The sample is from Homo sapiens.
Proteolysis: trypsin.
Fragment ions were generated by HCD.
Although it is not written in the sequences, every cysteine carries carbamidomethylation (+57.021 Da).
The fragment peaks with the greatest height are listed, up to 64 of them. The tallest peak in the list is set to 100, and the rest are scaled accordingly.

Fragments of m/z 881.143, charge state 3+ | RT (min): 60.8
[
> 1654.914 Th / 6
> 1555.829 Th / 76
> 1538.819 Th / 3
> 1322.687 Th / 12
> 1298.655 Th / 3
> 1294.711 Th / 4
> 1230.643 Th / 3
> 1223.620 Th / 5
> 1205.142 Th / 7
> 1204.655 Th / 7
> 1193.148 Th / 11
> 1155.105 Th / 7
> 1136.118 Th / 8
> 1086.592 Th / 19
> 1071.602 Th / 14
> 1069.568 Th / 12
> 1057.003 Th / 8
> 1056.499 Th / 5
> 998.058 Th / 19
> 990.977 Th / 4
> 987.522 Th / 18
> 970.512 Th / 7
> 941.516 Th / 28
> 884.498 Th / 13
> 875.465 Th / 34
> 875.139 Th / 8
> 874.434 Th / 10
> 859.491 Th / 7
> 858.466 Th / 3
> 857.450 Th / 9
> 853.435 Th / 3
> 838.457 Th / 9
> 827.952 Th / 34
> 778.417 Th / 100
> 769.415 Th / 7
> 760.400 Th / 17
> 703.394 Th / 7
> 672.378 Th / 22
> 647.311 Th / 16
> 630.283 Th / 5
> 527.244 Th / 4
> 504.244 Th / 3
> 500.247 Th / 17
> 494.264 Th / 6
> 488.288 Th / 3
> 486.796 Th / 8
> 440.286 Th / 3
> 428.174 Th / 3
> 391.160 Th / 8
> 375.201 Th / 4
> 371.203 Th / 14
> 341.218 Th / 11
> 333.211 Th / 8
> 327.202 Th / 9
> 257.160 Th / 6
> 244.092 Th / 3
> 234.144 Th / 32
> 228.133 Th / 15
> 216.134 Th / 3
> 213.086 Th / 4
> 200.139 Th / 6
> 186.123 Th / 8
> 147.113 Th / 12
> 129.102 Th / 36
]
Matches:
1) AGKNEFLNLVPDIEEIRPSSVVSK (99%)
Chemical formula: C117H193N31O38; Theoretical neutral mass: 2640.4123 Da; Protein: Kinesin-like protein KIF1B (KIF1B, O60333); Position in protein: 1681-1704; Organism: Homo sapiens; Measured neutral mass: 2640.407 Da
Annotation:
[
> 1654.914 Th / 6 (y15)
> 1555.829 Th / 76 (y14)
> 1538.819 Th / 3 (y14-NH3)
> 1322.687 Th / 12 (unassigned)
> 1298.655 Th / 3 (b12)
> 1294.711 Th / 4 (unassigned)
> 1230.643 Th / 3 (unassigned)
> 1223.620 Th / 5 (unassigned)
> 1205.142 Th / 7 (unassigned)
> 1204.655 Th / 7 (b22++)
> 1193.148 Th / 11 (y21++)
> 1155.105 Th / 7 (b21++)
> 1136.118 Th / 8 (y20++)
> 1086.592 Th / 19 (b10)
> 1071.602 Th / 14 (y19++)
> 1069.568 Th / 12 (b10-NH3)
> 1057.003 Th / 8 (unassigned)
> 1056.499 Th / 5 (unassigned)
> 998.058 Th / 19 (y18++)
> 990.977 Th / 4 (unassigned)
> 987.522 Th / 18 (b9)
> 970.512 Th / 7 (b9-NH3)
> 941.516 Th / 28 (y17++)
> 884.498 Th / 13 (y16++)
> 875.465 Th / 34 (p-NH3+++)
> 875.139 Th / 8 (p-H2O+++)
> 874.434 Th / 10 (b8)
> 859.491 Th / 7 (y8)
> 858.466 Th / 3 (unassigned)
> 857.450 Th / 9 (unassigned)
> 853.435 Th / 3 (unassigned)
> 838.457 Th / 9 (y22+++)
> 827.952 Th / 34 (y15++)
> 778.417 Th / 100 (y14++)
> 769.415 Th / 7 (y14-H2O++)
> 760.400 Th / 17 (b7)
> 703.394 Th / 7 (y7)
> 672.378 Th / 22 (y12++)
> 647.311 Th / 16 (b6)
> 630.283 Th / 5 (b6-NH3)
> 527.244 Th / 4 (unassigned)
> 504.244 Th / 3 (int NEFL)
> 500.247 Th / 17 (b5)
> 494.264 Th / 6 (b9++)
> 488.288 Th / 3 (int FLNL)
> 486.796 Th / 8 (y9++)
> 440.286 Th / 3 (int LNLV)
> 428.174 Th / 3 (unassigned)
> 391.160 Th / 8 (int NEF)
> 375.201 Th / 4 (int FLN)
> 371.203 Th / 14 (b4)
> 341.218 Th / 11 (int LNL)
> 333.211 Th / 8 (y3)
> 327.202 Th / 9 (int NLV)
> 257.160 Th / 6 (b3)
> 244.092 Th / 3 (int NE)
> 234.144 Th / 32 (y2)
> 228.133 Th / 15 (int LN)
> 216.134 Th / 3 (y2-H2O)
> 213.086 Th / 4 (int PD)
> 200.139 Th / 6 (int LN-CO)
> 186.123 Th / 8 (int GK)
> 147.113 Th / 12 (y1)
> 129.102 Th / 36 (y1-H2O)
]